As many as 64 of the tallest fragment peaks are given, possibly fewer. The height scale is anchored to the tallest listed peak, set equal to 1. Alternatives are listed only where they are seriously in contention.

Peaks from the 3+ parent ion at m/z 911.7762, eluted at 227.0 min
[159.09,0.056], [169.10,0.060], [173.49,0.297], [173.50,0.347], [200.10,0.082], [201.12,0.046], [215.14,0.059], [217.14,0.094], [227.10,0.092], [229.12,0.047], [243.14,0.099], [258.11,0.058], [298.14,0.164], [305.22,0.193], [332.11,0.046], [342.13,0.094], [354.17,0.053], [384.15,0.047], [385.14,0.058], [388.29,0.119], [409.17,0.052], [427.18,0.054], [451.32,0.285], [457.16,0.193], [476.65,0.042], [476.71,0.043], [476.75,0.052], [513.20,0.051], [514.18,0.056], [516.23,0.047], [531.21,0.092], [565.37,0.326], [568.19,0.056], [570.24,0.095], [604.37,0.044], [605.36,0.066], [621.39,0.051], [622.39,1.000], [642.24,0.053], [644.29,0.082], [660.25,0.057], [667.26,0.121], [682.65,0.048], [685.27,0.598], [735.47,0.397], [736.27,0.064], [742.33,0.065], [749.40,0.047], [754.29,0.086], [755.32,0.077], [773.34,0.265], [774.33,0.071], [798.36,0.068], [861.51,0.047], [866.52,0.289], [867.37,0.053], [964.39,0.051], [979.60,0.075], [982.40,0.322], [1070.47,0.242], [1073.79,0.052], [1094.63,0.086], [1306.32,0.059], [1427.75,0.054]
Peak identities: 451.32: y_1 +K(tmtpro) | 565.37: y_2 +N | 622.39: y_3 +G | 735.47: y_4 +L | 866.52: y_5 +M | 979.60: y_6 +I | 1094.63: y_7 +D | 243.14: b_2 +IE | 516.23: b_5 +SDA | 644.29: b_6 +Q | 773.34: b_7 +E | 1070.47: b_10 +PAE | 604.37: y_3-18 | 605.36: y_3-17 | 427.18: b_4-18 | 755.32: b_7-18 | 215.14: a_2 | 169.10: int PA | 200.10: int AQ | 201.12: int DL-28 | 227.10: int EP | 229.12: int DL | 258.11: int QE | 298.14: int EPA | 332.11: int ESD | 342.13: int PED | 457.16: int PEDD | 570.24: int PEDDL | 685.27: int PEDDLD | 305.22: tag ion
Match: IESDAQEPAEPEDDLDIMLGNK(tmtpro) [99%]
Modified residues: a TMTpro tag on K22
Calculated monoisotopic mass: 2732.3023 Da
Explained intensity: 65%
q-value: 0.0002
Source protein: Eukaryotic translation initiation factor 2 subunit 2 (Eif2s2, Q99L45)
Protein positions: 103-124
Organism: Mus musculus
Measured neutral mass: 2732.307 Da

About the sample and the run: This one is from Mus musculus. Digest: trypsin. Note that the data were acquired on Orbitrap Fusion with HCD fragmentation.